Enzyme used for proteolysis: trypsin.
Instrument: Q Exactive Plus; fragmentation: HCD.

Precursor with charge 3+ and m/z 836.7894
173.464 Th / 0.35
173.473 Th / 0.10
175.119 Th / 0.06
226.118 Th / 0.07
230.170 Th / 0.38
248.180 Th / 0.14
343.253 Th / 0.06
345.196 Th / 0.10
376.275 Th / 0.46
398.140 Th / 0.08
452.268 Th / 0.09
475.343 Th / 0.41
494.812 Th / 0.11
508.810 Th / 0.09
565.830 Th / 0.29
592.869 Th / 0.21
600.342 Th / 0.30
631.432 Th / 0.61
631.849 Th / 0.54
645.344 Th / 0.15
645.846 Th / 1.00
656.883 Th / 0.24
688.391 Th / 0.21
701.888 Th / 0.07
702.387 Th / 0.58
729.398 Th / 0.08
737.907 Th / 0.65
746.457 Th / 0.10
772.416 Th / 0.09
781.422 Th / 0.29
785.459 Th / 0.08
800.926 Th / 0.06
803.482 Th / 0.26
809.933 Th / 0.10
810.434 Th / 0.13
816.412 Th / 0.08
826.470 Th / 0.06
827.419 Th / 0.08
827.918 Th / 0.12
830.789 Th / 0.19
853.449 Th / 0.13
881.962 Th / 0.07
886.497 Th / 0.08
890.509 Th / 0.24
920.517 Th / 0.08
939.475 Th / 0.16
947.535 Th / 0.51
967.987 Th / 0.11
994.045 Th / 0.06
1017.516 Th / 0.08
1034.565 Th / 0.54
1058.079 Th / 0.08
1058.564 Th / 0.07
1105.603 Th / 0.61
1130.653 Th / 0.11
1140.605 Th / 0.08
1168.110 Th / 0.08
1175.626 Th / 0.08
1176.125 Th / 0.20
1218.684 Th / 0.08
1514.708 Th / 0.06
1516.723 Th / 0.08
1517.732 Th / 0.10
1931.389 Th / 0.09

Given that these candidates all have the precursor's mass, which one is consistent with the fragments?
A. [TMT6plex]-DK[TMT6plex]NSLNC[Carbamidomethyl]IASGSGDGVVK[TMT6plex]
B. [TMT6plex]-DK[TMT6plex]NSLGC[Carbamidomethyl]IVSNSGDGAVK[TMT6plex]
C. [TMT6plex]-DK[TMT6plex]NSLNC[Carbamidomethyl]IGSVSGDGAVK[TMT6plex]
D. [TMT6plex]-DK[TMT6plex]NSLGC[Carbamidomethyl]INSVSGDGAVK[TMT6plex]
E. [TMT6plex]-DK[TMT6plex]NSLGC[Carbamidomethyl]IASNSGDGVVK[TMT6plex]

Answer: A ([TMT6plex]-DK[TMT6plex]NSLNC[Carbamidomethyl]IASGSGDGVVK[TMT6plex]). In terms of matched b and y ions, the counts are 25 for A, 6 for B, 12 for C, 6 for D and 15 for E.

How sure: 99%
Ion assignments: 230.170 tag ion; 345.196 b1; 376.275 y1; 452.268 b4²⁺; 475.343 y2; 508.810 b5²⁺; 565.830 b6²⁺; 631.432 y4; 645.846 b7²⁺; 702.387 b8²⁺; 729.398 b9-NH3²⁺; 737.907 b9²⁺; 746.457 y5; 772.416 b10-H2O²⁺; 781.422 b10²⁺; 800.926 b11-H2O²⁺; 803.482 y6; 809.933 b11²⁺; 810.434 b11²⁺ M+1; 830.789 precursor-H2O³⁺; 853.449 b12²⁺; 881.962 b13²⁺; 886.497 b4-NH3; 890.509 y7; 939.475 b14²⁺; 947.535 y8; 967.987 b15²⁺; 1017.516 b16²⁺; 1034.565 y9; 1105.603 y10; 1130.653 b6; 1218.684 y11